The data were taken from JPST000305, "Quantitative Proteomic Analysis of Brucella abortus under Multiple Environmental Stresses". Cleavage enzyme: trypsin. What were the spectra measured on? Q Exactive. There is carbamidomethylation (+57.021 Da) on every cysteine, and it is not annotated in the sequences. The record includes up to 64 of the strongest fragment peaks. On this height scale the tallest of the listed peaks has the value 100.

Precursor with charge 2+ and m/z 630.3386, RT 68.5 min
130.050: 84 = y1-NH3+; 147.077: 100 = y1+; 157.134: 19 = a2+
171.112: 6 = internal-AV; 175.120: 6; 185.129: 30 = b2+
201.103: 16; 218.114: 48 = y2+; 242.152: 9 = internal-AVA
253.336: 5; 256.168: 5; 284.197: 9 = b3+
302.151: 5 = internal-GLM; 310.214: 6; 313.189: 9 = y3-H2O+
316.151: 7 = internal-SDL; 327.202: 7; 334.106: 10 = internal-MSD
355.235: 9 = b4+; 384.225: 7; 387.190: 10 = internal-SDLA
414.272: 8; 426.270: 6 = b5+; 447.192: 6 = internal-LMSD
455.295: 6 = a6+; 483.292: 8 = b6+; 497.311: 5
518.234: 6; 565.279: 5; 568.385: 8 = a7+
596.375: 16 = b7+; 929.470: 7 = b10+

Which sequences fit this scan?
LAVAAGLMSDLAQ
Confidence: 99%

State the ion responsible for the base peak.
The identity of the m/z 147.077 peak is y1+: the last residue (Q), charge 1+.

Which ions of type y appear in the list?
y1 and y2.

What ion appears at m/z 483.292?
m/z 483.292 corresponds to b6+, i.e. the first 6 residues (LAVAAG), charge 1+.

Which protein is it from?
Uncharacterized protein (BruAb1_1798, Q57B70), residues 1588 to 1600.